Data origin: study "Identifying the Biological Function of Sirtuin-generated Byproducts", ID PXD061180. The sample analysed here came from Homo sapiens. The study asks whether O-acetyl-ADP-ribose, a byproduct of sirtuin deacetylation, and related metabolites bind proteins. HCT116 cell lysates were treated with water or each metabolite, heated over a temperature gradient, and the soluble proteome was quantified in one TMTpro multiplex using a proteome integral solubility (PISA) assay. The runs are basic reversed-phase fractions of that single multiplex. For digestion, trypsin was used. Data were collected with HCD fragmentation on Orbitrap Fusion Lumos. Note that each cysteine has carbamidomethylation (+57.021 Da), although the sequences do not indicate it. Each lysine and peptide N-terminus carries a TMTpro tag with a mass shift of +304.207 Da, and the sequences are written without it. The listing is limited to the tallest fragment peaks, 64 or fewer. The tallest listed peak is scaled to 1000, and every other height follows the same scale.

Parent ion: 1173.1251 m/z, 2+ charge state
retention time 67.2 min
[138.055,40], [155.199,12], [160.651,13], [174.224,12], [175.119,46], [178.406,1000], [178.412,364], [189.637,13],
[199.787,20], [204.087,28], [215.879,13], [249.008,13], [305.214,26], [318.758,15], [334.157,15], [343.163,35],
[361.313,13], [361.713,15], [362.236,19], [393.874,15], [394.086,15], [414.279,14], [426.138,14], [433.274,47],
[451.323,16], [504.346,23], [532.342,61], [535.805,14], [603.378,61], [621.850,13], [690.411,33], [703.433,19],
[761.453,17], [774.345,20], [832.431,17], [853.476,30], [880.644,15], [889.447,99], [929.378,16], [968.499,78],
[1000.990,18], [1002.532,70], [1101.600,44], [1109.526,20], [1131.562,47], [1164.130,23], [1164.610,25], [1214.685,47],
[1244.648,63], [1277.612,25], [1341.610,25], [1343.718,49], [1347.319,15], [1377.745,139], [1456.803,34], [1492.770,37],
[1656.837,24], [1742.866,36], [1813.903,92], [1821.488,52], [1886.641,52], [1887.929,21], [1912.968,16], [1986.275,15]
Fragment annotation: 175.119 y1 | 305.214 tag ion | 362.236 b1 | 433.274 b2 | 504.346 a3 | 532.342 b3 | 603.378 b4 | 690.411 b5 | 832.431 y10 | 853.476 b6 | 889.447 y11 | 968.499 b7 | 1002.532 y12 | 1101.600 y13 | 1131.562 b8 | 1164.610 precursor-NH3 2+ | 1214.685 y14 | 1244.648 b9 | 1343.718 b10 | 1377.745 y15 | 1456.803 b11 | 1492.770 y16 | 1742.866 y18 | 1813.903 y19 | 1912.968 y20
Interpretation: GAVASYDYLVIGGGSGGLASAR
Confidence in the match: firm
Calculated monoisotopic mass: 2344.2348 Da; Mass error: +0.4 ppm; Intensity explained: 37%; Measured neutral mass: 2344.236 Da; Peptide ends: one end was not made by the enzyme; Order not fixed by the main ion series: G13-A21